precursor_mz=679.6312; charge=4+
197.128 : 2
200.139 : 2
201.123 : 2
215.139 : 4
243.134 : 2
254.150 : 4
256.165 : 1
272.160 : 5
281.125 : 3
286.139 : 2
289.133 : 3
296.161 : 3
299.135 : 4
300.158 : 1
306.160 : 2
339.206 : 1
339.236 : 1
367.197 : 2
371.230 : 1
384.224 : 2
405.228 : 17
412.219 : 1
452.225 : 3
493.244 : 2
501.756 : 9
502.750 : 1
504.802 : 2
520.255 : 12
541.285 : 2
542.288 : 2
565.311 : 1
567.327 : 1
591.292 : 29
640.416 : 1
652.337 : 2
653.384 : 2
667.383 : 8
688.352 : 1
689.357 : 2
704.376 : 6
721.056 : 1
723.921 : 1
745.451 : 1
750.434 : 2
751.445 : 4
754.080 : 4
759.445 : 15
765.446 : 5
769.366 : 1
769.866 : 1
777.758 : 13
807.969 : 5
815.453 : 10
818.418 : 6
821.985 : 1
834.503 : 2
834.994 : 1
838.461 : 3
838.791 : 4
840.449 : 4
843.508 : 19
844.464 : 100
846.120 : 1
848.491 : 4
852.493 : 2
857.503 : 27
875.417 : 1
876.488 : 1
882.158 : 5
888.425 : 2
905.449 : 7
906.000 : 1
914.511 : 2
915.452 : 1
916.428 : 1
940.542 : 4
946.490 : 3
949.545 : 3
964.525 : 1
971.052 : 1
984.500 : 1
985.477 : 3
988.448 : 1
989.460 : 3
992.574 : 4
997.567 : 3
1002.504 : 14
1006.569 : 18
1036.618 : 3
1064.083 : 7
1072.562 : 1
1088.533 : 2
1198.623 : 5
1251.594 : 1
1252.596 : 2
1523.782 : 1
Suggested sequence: ALSLAVLRPDRPVEPVPSNIADVMR (99%)
Modified residues: none
Formula: C119H203N35O35S
Calculated mass: 2714.4902 Da
Precursor error: +2.0 ppm
Intensity explained: 75%
Cleavages seen: 19 of 24
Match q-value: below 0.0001
Source protein: histidine kinase (MXAN_4640, Q1D3G7)
Position in protein: 735-759
Observed mass: 2714.496 Da
Fragment ions: 844.464 [y23^3]; 591.292 [y5]; 857.503 [b16^2]; 1006.569 [b19^2]; 405.228 [y3]; 759.445 [b14^2]; 1002.504 [y9]; 777.758 [y21^3]; 520.255 [y4]; 815.453 [y22^3]; 501.756 [y9^2]; 905.449 [y8]; 818.418 [y7]; 704.376 [y6]; 272.160 [b3]; 882.158 [y24^3]; 807.969 [b15^2]; 1198.623 [y11]; 754.080 [y20^3]; 299.135 [internal PSN]; 254.150 [b3-18]; 848.491 [b16-18^2]; 840.449 [y15^2]; 940.542 [b18-18^2]; 281.125 [internal PSN-18]; 949.545 [b18^2]; 946.490 [y17^2]; 997.567 [b19-18^2]; 985.477 [y9-17]; 289.133 [y2-17]; 1036.618 [b10]; 201.123 [internal LS]; 197.128 [internal PV]; 493.244 [y9-17^2]; 286.139 [internal ADV]; 306.160 [y2]; 888.425 [y8-17]; 750.434 [b14-18^2]; 542.288 [y10-18^2]; 412.219 [internal PSNI]; 565.311 [internal PDRPV]; 984.500 [y9-18]; 1072.562 [y19-17^2]; 371.230 [internal SLAV]; 1523.782 [y14]; 721.056 [y19^3]

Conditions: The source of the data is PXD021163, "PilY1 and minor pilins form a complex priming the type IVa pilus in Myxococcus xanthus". The material is from Myxococcus xanthus DK 1622. Sample details: strain: DK1622 derivative. Cleavage enzyme: trypsin. Mass spectrometer used: Q Exactive.